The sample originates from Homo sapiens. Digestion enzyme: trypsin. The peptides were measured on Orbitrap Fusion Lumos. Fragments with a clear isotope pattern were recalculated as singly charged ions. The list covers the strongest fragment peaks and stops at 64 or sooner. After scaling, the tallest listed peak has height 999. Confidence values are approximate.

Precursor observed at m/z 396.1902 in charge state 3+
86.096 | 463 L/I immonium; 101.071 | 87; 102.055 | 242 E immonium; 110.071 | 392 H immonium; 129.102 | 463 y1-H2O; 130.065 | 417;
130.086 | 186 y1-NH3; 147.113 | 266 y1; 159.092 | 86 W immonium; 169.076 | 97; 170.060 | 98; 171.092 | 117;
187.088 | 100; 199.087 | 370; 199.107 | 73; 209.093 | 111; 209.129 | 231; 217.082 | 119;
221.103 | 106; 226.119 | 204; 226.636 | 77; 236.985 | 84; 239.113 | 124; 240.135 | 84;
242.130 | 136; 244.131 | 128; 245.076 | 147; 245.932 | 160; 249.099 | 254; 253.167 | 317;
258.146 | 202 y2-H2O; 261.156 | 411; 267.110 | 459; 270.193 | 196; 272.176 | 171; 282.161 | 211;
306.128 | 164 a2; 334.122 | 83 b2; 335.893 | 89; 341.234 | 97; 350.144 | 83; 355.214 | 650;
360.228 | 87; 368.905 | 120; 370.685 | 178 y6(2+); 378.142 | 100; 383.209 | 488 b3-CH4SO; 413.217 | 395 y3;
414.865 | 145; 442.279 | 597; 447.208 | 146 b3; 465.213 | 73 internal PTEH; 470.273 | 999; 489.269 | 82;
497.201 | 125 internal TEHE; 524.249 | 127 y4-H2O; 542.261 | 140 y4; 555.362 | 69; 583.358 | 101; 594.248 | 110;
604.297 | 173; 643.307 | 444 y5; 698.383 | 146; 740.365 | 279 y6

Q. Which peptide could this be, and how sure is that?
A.
1. M(ox)WIPTEHEK - 98%